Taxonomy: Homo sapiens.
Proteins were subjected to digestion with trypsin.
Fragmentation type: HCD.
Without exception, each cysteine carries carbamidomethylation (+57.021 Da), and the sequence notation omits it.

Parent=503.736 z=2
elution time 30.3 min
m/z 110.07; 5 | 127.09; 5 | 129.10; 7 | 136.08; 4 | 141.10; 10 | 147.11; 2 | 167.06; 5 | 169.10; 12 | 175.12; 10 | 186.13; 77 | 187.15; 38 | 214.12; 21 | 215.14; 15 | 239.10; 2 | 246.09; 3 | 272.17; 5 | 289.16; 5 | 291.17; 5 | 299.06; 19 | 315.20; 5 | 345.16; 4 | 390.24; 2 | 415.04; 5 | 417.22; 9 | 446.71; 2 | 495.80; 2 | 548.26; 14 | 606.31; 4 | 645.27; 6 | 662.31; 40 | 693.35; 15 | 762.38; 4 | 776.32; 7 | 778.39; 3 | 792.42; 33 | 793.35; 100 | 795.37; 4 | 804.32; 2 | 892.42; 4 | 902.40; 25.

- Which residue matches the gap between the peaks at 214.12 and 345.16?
  The interval measures 131.04 and matches methionine (M), residue mass 131.04.

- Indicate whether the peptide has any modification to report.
  Negative.

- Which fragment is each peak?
  - y(1)+ +R, 175.12
- y(2)+ +N, 289.16
- y(3)+ +Q, 417.22
- y(4)+ +M, 548.26
- y(5)+ +N, 662.31
- y(6)+ +M, 793.35
- y(7)+ +V, 892.42
- y(7)++, 446.71
- b(2)+ +NV, 214.12
- b(3)+ +M, 345.16
- y(6)-NH3+, 776.32
- a(2)+, 186.13
- MN internal, 246.09

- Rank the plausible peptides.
  #1 NVMNMQNR	secure, 99%

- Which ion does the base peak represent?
  The signal at m/z 793.35 corresponds to y(6)+, namely the last 6 residues (MNMQNR), charge 1+.

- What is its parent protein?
  E3 ubiquitin-protein ligase UBR5 (UBR5, O95071), residues 2110 to 2117.

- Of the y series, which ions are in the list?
  y1, y2, y3, y4, y5, y6 and y7.